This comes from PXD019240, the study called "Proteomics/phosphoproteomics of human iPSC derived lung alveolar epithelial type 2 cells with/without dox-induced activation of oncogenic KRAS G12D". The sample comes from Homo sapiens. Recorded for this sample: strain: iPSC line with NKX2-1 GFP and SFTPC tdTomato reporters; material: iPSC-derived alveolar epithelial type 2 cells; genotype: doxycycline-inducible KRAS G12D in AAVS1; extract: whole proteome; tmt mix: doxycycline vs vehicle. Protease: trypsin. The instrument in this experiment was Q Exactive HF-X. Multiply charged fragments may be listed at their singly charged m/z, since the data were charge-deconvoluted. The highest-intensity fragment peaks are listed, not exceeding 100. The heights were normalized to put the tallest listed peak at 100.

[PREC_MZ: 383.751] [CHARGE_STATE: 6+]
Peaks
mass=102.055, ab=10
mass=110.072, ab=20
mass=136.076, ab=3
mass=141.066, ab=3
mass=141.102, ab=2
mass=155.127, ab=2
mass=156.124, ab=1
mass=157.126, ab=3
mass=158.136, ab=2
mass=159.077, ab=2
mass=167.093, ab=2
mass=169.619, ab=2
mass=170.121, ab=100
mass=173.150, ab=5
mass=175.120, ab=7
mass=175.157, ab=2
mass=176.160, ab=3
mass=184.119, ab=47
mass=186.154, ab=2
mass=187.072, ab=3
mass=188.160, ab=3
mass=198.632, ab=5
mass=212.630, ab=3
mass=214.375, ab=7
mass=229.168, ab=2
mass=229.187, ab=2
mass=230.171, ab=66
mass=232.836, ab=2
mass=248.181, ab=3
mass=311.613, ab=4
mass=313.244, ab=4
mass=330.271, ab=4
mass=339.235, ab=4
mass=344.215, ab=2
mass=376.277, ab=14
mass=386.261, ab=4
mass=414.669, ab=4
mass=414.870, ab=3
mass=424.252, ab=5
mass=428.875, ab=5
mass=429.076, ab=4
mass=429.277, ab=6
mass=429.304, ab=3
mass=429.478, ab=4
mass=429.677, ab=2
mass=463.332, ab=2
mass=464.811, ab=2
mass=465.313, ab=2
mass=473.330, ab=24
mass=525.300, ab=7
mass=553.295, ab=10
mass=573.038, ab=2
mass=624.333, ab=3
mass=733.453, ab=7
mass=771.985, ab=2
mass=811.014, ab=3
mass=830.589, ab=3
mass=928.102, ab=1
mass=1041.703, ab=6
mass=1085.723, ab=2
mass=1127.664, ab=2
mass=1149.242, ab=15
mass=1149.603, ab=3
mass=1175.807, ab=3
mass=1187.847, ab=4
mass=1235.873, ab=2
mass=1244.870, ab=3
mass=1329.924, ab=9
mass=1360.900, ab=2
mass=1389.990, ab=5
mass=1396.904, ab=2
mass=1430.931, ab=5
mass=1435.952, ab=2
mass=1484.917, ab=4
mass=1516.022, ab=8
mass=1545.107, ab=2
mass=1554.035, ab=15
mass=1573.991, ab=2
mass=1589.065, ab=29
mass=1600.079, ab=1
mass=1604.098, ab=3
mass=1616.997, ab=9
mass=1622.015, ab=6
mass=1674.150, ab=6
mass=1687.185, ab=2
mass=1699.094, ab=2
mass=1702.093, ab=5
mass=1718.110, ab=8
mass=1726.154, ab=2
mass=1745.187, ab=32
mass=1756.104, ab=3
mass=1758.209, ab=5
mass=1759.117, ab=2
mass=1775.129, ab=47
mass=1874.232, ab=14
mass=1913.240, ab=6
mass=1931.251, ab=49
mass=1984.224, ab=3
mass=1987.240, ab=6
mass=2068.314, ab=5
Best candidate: (+229.16)-HGEAEK(+229.16)K(+229.16)K(+229.16)PK(+229.16) (confident, 99%)
Chemical formula: C90[13C]20H186N21[15N]5O25
Calculated mass: 2296.4605 Da
Explained intensity: 44%
Source protein: Zinc finger CCCH domain-containing protein 15 (ZC3H15, Q8WU90)
Precursor neutral mass: 2296.462 Da
Stretches of unproven order: none
Peak identities: 376.28 = y1 | 473.33 = y2 | 830.59 = y3 | 1187.85 = y4 | 1545.11 = y5 | 1674.15 = y6 | 1745.19 = y7 | 1874.23 = y8 | 1931.25 = y9 | 184.12 = b1^2+ | 424.25 = b2 | 212.63 = b2^2+ | 553.30 = b3 | 624.33 = b4 | 1913.24 = y9-18 | 339.24 = a1 | 525.30 = a3 | 1149.24 = precursor^2+ | 102.06 = imm. E | 110.07 = imm. H | 230.17 = tag ion